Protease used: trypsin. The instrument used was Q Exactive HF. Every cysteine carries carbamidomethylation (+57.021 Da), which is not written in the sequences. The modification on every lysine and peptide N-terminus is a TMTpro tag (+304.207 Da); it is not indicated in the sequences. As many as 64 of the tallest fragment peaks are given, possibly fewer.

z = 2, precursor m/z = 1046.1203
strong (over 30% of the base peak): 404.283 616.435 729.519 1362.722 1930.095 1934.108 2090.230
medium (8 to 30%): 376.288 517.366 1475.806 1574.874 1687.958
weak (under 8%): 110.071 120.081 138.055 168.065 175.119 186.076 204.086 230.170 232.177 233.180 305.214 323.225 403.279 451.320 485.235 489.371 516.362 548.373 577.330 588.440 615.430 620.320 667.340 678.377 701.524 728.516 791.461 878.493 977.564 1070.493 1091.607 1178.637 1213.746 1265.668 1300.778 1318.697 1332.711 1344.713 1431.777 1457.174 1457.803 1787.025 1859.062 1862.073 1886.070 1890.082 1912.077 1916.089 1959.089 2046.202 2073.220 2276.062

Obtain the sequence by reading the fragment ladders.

A neutral mass of 2090.226 Da follows from the precursor at m/z 1046.1203 with charge 2+.

With water plus a proton (19.018) as the starting point, the y ladder from the C-terminus reads:
y1 175.119: +156.101 = R
y 577.330: +402.211 = an open gap
y 678.377: +101.047 = T
y 791.461: +113.084 = L/I
y 878.493: +87.032 = S
y 977.564: +99.071 = V
y 1091.607: +114.043 = N
y 1178.637: +87.030 = S
y 1265.668: +87.031 = S
y 1362.722: +97.054 = P
y 1475.806: +113.084 = L/I
y 1574.874: +99.068 = V
y 1687.958: +113.084 = L/I
How far from the last y ion to MH+? 403.28 = V with the terminal +304.21

b ladder, starting at 1.007 for a proton, read from the N-terminus:
b1 404.283: +403.276 = V with the terminal +304.21
b2 517.366: +113.083 = L/I
b3 616.435: +99.069 = V
b4 729.519: +113.084 = L/I
b 1213.746: +484.227 = an open gap
b 1300.778: +87.032 = S

Partial sequence: VLVLPSSNVSLT{402.211}R. Mass does not tell L from I, so L stands for either.

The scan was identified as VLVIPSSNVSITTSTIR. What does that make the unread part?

TSTI accounts for the 402.211 gap (calc. 402.211).
Total: 2090.227 Da calculated, 2090.226 Da from the precursor.

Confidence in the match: 99%
Fragment assignments:
* 175.119 = y1
* 305.214 = tag ion
* 376.288 = a1
* 404.283 = b1
* 485.235 = internal PSSNV
* 489.371 = a2
* 517.366 = b2
* 577.330 = y5
* 588.440 = a3
* 616.435 = b3
* 678.377 = y6
* 701.524 = a4
* 729.519 = b4
* 791.461 = y7
* 878.493 = y8
* 977.564 = y9
* 1091.607 = y10
* 1178.637 = y11
* 1213.746 = b9
* 1265.668 = y12
* 1300.778 = b10
* 1344.713 = y13-H2O
* 1362.722 = y13
* 1457.803 = y14-H2O
* 1475.806 = y14
* 1574.874 = y15
* 1687.958 = y16
* 1787.025 = b15-NH3